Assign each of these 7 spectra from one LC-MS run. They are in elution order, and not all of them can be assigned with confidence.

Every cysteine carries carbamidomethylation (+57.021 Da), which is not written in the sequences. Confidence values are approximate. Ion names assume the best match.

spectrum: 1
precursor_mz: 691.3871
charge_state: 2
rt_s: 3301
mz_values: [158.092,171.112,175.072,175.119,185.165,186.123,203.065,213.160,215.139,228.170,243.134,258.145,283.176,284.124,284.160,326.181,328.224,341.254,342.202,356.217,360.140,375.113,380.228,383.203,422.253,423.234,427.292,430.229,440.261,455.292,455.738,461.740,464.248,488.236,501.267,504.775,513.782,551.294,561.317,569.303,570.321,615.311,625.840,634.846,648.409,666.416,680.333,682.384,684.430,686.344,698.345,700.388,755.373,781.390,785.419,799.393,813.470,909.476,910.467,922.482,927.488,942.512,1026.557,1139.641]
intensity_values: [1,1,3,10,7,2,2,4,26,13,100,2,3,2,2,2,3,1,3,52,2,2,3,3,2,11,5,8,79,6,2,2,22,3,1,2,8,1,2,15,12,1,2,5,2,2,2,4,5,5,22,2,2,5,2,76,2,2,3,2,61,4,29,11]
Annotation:
ion	m/z
y(1) +R	175.12
y(4) +PPA	440.26
y(5) +E	569.30
y(6) +E	698.35
y(7) +T	799.39
y(8) +K	927.49
y(8)^2+	464.25
y(9) +V	1026.56
y(9)^2+	513.78
y(10) +I	1139.64
y(10)^2+	570.32
y(11)^2+ +E	634.85
b(2) +LE	243.13
b(3) +I	356.22
b(6) +VKT	684.43
b(7) +E	813.47
b(8) +E	942.51
y(1)-17	158.09
y(3)-17	326.18
y(4)-18	422.25
y(4)-17	423.23
y(5)-18	551.29
y(6)-18	680.33
y(7)-18	781.39
y(8)-18	909.48
y(8)-17	910.47
y(8)-17^2+	455.74
y(9)-18^2+	504.78
y(10)-18^2+	561.32
y(11)-18^2+	625.84
b(6)-18	666.42
a(2)	215.14
a(3)	328.22
parent-18^2+	682.38
internal IV-28	185.17
internal IV	213.16
internal VK	228.17
internal IVK	341.25
internal EIV	342.20
internal TEE	360.14
internal KTEE	488.24
Likeliest peptide: LEIVKTEEPPAR
Confidence: secure
PTMs: none
Monoisotopic mass: 1380.7613 Da
Matched intensity: 91%
Likely interfering peptide: DSGDYKDHVMHVANAPGEK, 3+, precursor 690.65. Ions: b(2) 203.07, b(4) 375.11, y(4) 430.23, y(5) 501.27, y(6) 615.31, y(7) 686.34, y(8) 785.42

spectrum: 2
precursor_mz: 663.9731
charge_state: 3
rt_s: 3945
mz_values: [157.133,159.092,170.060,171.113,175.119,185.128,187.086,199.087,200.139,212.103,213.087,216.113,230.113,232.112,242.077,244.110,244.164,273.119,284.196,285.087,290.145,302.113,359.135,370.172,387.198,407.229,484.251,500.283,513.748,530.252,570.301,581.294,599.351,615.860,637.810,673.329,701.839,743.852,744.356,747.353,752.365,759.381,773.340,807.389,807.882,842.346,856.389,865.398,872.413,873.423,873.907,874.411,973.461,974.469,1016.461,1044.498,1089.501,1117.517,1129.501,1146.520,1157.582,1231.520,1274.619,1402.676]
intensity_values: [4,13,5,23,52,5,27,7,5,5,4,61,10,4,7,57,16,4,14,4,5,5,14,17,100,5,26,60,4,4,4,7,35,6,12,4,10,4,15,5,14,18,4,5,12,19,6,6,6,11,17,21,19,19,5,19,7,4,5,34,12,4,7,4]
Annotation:
ion	m/z
y(1) +R	175.12
y(2) +D	290.15
y(3) +P	387.20
y(4) +I	500.28
y(5) +V	599.35
y(6) +C	759.38
y(7) +N	873.42
y(8) +T	974.47
y(9) +D	1089.50
y(10) +G	1146.52
y(11) +K	1274.62
y(11)^2+	637.81
y(12)^2+ +A	673.33
y(13) +G	1402.68
y(13)^2+	701.84
y(14)^2+ +T	752.37
y(16)^2+ +DQ	873.91
b(2) +GW	244.11
b(3) +D	359.14
b(12)	1231.52
y(2)-17	273.12
y(3)-17	370.17
y(7)-17	856.39
y(10)-17	1129.50
y(14)-17^2+	743.85
y(15)-18^2+	807.39
y(15)-17^2+	807.88
y(16)-17^2+	865.40
a(2)	216.11
internal AK	200.14
internal QT-18	212.10
internal PD	213.09
internal QT	230.11
internal WD	302.11
immonium W	159.09
y(16)^2+ 13C	874.41
Likeliest peptide: GWDQTGAKGDTNCVIPDR
Confidence: secure
PTMs: only the fixed ones
Monoisotopic mass: 1988.9010 Da
Matched intensity: 71%

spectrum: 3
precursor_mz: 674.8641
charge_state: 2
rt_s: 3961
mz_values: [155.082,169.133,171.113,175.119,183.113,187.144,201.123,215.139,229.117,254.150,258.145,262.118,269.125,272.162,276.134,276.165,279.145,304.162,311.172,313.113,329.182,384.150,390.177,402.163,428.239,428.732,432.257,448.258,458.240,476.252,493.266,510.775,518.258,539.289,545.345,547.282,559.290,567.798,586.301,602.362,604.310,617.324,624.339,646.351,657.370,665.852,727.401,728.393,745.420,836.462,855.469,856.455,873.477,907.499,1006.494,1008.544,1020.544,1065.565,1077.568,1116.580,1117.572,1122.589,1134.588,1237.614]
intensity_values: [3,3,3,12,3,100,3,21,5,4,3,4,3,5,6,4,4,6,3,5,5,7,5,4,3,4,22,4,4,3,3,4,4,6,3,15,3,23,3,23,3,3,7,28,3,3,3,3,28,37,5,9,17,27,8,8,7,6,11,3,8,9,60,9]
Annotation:
ion	m/z
y(3) +REK	432.26
y(4) +D	547.28
y(5) +V	646.35
y(6) +V	745.42
y(7) +Q	873.48
y(8) +F	1020.54
y(8)^2+	510.78
y(9) +G	1077.57
y(9)^2+	539.29
y(10) +G	1134.59
y(10)^2+	567.80
y(11)^2+ +L	624.34
b(2) +TL	215.14
b(3) +G	272.16
b(4) +G	329.18
b(5) +F	476.25
b(6) +Q	604.31
y(2)-18	258.15
y(6)-17	728.39
y(7)-18	855.47
y(7)-17	856.46
y(7)-18^2+	428.24
y(7)-17^2+	428.73
y(10)-18	1116.58
y(10)-17	1117.57
y(10)-17^2+	559.29
b(3)-18	254.15
b(4)-18	311.17
b(5)-18	458.24
b(6)-18	586.30
a(2)	187.14
a(5)	448.26
parent-18^2+	665.85
internal LG	171.11
internal GGF	262.12
internal FQ	276.13
internal GGFQ	390.18
Likeliest peptide: TLGGFQVVDREK
Confidence: secure
PTMs: none
Monoisotopic mass: 1347.7147 Da
Matched intensity: 68%
Likely interfering peptide: LDGGTAYAGGVITR, 2+, precursor 675.85. Ions: y(1) 175.12, b(2) 229.12, y(2) 276.17, y(6) 602.36, y(8) 836.46, y(9) 907.50, y(10) 1008.54, y(11) 1065.57, y(12) 1122.59, y(13) 1237.61

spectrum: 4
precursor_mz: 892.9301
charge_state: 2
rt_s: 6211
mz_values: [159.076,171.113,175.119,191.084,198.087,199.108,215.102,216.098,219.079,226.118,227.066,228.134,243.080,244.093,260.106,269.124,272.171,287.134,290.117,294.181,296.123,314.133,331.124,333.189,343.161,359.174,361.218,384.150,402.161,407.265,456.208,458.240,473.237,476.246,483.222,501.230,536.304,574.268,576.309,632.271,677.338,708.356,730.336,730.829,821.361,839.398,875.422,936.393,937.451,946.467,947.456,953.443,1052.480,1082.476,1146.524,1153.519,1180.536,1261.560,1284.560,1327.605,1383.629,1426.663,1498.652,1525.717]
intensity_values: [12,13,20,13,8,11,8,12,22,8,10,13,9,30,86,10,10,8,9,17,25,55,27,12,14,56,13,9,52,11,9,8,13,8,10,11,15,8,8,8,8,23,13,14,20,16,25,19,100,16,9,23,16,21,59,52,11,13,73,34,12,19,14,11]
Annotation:
ion	m/z
y(1) +R	175.12
y(2) +P	272.17
y(6)	677.34
y(8) +PY	937.45
y(9) +D	1052.48
y(10) +Q	1180.54
y(11) +F	1327.61
y(12) +V	1426.66
b(2) +MQ	260.11
b(3) +V	359.17
b(4) +V	458.24
b(2)-17	243.08
Likeliest peptide: MQVVFQDPYGSFNPR
Confidence: probable
PTMs: none
Monoisotopic mass: 1783.8352 Da
Matched intensity: 28%
Likely interfering peptide: ASQDVMAENMGDELFK, 2+, precursor 892.89. Ions: b(2) 159.08, b(3) 287.13, y(2) 294.18, b(4) 402.16, y(3) 407.27, b(5) 501.23, y(4) 536.30, b(6) 632.27, y(6) 708.36, y(7) 839.40, y(8) 953.44, y(9) 1082.48, y(10) 1153.52, y(11) 1284.56, y(12) 1383.63, y(13) 1498.65

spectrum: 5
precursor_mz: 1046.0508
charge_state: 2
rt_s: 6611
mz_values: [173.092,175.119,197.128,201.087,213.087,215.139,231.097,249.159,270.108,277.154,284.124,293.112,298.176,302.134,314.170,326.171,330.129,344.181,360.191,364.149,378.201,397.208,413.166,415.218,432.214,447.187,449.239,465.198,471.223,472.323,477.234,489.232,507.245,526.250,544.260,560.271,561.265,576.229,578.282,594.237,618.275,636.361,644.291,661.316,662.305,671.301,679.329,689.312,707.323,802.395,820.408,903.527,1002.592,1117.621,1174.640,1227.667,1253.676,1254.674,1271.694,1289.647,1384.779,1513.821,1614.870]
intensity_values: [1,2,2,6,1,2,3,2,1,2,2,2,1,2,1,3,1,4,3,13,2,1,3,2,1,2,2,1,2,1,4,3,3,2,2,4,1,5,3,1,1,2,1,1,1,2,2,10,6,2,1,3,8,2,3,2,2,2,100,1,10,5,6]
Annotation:
ion	m/z
y(1) +R	175.12
y(4) +ALI	472.32
y(8)	903.53
y(9) +V	1002.59
y(10) +D	1117.62
y(11) +G	1174.64
y(12) +P	1271.69
y(13) +I	1384.78
y(14) +E	1513.82
y(15) +T	1614.87
b(2) +AE	201.09
b(3) +Y	364.15
b(4) +L	477.23
b(5) +T	578.28
b(6) +E	707.32
b(7) +I	820.41
y(12)-18	1253.68
y(12)-17	1254.67
b(5)-18	560.27
b(6)-18	689.31
b(7)-18	802.40
a(2)	173.09
a(4)	449.24
a(6)	679.33
internal LT-18	197.13
internal TE-18	213.09
internal LT	215.14
internal TE	231.10
internal YL-28	249.16
internal PGD	270.11
internal YL	277.15
internal EY	293.11
internal LTE-18	326.17
internal LTE	344.18
internal YLT-18	360.19
internal YLT	378.20
internal EIPG	397.21
internal EYLT	507.25
Likeliest peptide: AEYLTEIPGDVTTTQALIR
Confidence: secure
PTMs: none
Monoisotopic mass: 2090.0895 Da
Matched intensity: 84%

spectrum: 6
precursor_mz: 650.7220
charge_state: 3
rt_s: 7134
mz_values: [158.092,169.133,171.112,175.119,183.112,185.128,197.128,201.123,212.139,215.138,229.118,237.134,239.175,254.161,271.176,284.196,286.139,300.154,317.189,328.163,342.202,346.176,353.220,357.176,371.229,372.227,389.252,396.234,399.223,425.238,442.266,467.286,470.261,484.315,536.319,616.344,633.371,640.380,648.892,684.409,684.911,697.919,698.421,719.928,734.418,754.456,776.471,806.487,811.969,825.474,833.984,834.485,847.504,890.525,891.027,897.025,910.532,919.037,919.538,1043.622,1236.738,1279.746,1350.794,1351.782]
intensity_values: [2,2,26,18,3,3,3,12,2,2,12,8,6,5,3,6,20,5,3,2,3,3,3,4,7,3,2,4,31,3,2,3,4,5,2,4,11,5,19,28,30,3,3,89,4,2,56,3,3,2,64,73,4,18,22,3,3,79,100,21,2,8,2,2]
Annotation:
ion	m/z
y(1) +R	175.12
y(3) +TL	389.25
y(4) +F	536.32
y(5) +P	633.37
y(5)^2+	317.19
y(6) +T	734.42
y(7) +L	847.50
y(9) +PV	1043.62
y(11)^2+ +PR	648.89
y(12)^2+ +A	684.41
y(13)^2+ +A	719.93
y(14)^2+ +I	776.47
y(15)^2+ +D	833.98
y(16)^2+ +L	890.53
y(17)^2+ +G	919.04
b(2) +IG	171.11
b(3) +L	284.20
b(4) +D	399.22
y(1)-17	158.09
y(2)-17	271.18
y(3)-17	372.23
y(5)-17	616.34
y(11)-17	1279.75
y(11)-17^2+	640.38
y(12)-17	1350.79
y(15)-17^2+	825.47
y(17)-17^2+	910.53
a(4)	371.23
internal PV-28	169.13
internal IA	185.13
internal PV	197.13
internal LD-28	201.12
internal LT	215.14
internal LD	229.12
internal PR	254.16
internal GLD	286.14
internal DIA	300.15
internal TPF-18	328.16
internal LDI	342.20
internal TPF	346.18
internal IAAP	353.22
internal AAPR	396.23
y(12)^2+ 13C	684.91
y(15)^2+ 13C	834.49
y(16)^2+ 13C	891.03
y(17)^2+ 13C	919.54
Likeliest peptide: IGLDIAAPRPVLTPFTLR
Confidence: secure
PTMs: none
Monoisotopic mass: 1949.1462 Da
Matched intensity: 93%

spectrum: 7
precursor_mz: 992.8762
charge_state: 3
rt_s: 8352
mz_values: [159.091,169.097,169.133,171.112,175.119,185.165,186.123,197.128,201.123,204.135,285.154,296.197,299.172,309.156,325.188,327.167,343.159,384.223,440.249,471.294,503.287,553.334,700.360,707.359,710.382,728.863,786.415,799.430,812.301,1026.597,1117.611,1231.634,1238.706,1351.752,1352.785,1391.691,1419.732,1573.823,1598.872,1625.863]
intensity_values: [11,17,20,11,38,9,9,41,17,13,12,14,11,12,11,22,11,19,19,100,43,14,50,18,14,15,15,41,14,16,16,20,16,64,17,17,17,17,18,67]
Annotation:
ion	m/z
y(2) +GK	204.14
y(5) +PGI	471.29
y(8) +GGD	700.36
y(9) +V	799.43
y(15)	1351.75
b(15)^2+	707.36
b(17) +LV	1625.86
y(2)-18	186.12
internal LGGG	285.15
internal PGIG	325.19
internal PASA	327.17
internal PASAI	440.25
internal PASAIL	553.33
Likeliest peptide: AMSGIGELDRVLGGGLVPASAILVGGDPGIGK
Confidence: uncertain

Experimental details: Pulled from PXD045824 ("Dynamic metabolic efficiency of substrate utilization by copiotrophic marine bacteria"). The study covers Alteromonas macleodii and Ruegeria pomeroyi DSS-3. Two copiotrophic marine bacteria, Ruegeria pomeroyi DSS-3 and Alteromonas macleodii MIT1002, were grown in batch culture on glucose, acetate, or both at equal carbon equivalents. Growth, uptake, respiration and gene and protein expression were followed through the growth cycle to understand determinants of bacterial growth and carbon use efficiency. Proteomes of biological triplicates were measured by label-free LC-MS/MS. Sample conditions: strain: DSS-3; material: cells; medium: acetate. The digestion used trypsin. Source instrument: Orbitrap Fusion.